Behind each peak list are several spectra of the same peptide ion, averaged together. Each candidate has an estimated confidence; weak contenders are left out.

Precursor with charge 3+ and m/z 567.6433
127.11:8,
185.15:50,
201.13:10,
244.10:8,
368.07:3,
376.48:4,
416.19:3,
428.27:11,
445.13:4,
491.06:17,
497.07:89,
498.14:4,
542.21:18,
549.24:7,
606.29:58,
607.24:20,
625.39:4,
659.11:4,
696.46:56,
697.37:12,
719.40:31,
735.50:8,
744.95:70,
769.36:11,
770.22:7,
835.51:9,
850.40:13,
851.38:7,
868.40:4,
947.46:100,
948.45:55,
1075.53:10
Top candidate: VIPGSGDKPMIGVQFR
Conf.: 99%
Elemental formula: C76H125N21O21S; Monoisotopic mass: 1699.9080 Da; Explained intensity: 78%
Annotated peaks:
* 185.15 = a2
* 497.07 = y14+++
* 549.24 = y4
* 606.29 = y5
* 607.24 = y5 iso1
* 696.46 = y13++
* 719.40 = y6
* 744.95 = y14++
* 850.40 = y7
* 947.46 = y8
* 948.45 = y8 iso1
* 1075.53 = y9

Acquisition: The sample derives from Zea mays. Spectra were acquired by HCD fragmentation. Fragment tolerance: 0.5 m/z.